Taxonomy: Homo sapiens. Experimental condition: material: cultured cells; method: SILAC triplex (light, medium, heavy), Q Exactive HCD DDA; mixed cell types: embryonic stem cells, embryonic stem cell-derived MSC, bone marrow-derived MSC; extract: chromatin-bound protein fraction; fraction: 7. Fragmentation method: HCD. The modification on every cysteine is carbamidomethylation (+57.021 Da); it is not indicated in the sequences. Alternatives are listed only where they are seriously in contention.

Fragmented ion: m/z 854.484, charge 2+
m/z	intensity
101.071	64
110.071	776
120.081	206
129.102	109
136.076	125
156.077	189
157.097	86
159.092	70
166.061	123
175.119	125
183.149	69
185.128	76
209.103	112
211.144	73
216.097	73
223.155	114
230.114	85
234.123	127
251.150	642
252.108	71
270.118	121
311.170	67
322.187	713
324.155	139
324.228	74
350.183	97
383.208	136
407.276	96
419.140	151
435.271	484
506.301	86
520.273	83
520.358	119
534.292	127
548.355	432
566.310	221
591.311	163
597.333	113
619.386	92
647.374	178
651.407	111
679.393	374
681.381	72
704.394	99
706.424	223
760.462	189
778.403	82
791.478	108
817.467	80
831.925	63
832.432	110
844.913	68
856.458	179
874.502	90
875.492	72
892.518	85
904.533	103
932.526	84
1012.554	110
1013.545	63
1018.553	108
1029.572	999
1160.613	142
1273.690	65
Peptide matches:
#1 LHALLMPPEPIIINH - confident
Mods: none
From protein: SWI/SNF-related matrix-associated actin-dependent regulator of chromatin subfamily D member 1 (SMARCD1, Q96GM5)
Position in protein: 361-375
Taxon: Homo sapiens
Order taken from the database: L1-H2, P8-E9, P10-I13
Peak labels: {"156.077": "y(1)", "270.118": "y(2)", "706.424": "y(6)", "932.526": "y(8)", "1029.572": "y(9)", "1160.613": "y(10)", "1273.690": "y(11)", "251.150": "b(2)", "322.187": "b(3)", "435.271": "b(4)", "548.355": "b(5)", "679.393": "b(6)", "252.108": "y(2)-H2O", "1012.554": "y(9)-NH3", "223.155": "a(2)", "407.276": "a(4)", "520.358": "a(5)", "183.149": "int(PI-CO)", "185.128": "int(AL)", "209.103": "int(HA)", "211.144": "int(PI)", "324.155": "int(PPE)", "324.228": "int(PII)", "534.292": "int(PPEPI)", "647.374": "int(PPEPII)", "110.071": "imm H"}